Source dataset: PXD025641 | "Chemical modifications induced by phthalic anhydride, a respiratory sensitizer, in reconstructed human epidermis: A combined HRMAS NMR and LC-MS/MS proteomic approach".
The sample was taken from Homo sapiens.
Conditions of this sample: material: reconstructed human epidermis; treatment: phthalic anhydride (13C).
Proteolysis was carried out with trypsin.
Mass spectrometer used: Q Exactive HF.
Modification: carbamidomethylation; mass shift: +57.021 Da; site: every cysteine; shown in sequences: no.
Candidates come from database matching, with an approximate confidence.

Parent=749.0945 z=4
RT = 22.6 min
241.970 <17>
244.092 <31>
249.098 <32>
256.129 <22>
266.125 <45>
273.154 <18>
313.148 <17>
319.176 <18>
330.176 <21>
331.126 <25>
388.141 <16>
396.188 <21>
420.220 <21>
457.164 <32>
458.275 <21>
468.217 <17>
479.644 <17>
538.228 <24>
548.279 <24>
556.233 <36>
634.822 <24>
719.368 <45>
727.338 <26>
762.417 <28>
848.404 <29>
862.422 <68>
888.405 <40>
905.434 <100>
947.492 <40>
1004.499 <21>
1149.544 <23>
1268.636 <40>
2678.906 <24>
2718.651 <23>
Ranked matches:
1. HQTTHGQTGDTTEHGHPSHGQTIQTGSR (good)
Mods: none | Monoisotopic mass: 2992.3520 Da | Error: -1.0 ppm | Bond coverage: 8 of 27 | Species: Homo sapiens | Order taken from the database: H1-Q2, H5-H16, P17-H19, G20-Q21, T22-I23, G26-R28
Fragment annotation: b2-NH3 (249.098); b2 (266.125); y3 (319.176); y4 (420.220); b4 (468.217); y5 (548.279); y12(2+) (634.822); y7 (762.417); y9 (947.492); y12 (1268.636)